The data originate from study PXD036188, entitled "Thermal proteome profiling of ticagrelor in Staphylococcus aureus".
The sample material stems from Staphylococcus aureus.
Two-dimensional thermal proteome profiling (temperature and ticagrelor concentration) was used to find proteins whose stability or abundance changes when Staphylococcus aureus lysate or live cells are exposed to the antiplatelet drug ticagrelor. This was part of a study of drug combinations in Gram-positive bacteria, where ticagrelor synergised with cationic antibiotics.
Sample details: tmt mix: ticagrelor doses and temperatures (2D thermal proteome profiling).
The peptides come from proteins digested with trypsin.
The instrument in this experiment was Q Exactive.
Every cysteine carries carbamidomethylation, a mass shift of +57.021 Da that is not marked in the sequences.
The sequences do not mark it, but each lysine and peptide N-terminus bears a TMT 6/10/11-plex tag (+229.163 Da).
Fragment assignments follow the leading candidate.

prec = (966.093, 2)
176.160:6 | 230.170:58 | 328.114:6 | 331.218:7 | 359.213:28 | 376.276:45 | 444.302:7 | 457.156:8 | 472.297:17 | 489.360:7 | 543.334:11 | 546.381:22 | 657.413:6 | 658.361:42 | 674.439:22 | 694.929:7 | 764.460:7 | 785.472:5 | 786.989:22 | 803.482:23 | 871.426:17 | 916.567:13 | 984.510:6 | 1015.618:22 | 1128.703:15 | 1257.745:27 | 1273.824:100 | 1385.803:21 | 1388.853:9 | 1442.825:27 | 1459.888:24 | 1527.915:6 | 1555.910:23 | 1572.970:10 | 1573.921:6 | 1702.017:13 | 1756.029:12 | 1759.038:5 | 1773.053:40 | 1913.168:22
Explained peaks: y1 = 376.276; y2 = 489.360; y3 = 546.381; y4 = 674.439; y5 = 803.482; y6 = 916.567; y7 = 1273.824; y8 = 1388.853; y8^2 = 694.929; y9 = 1459.888; y10 = 1572.970; y10^2 = 786.989; b1 = 359.213; b2 = 472.297; b3 = 543.334; b4 = 658.361; b5 = 1015.618; b6 = 1128.703; b7 = 1257.745; b8 = 1385.803; b9 = 1442.825; b10 = 1555.910; y4-NH3 = 657.413; y5-H2O = 785.472; a1 = 331.218; a2 = 444.302; a10 = 1527.915; cleaved tag = 230.170
Putative IDs:
- EIADKIEQGIK - 0.99
Mods: only the fixed ones
Calculated monoisotopic mass: 1930.1708 Da
Matched intensity: 81%
Cleavages seen: 10 of 10
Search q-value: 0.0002
Source protein: ATP-dependent 6-phosphofructokinase (pfkA, P65694)
Organism: Staphylococcus aureus
Stretches of unproven order: none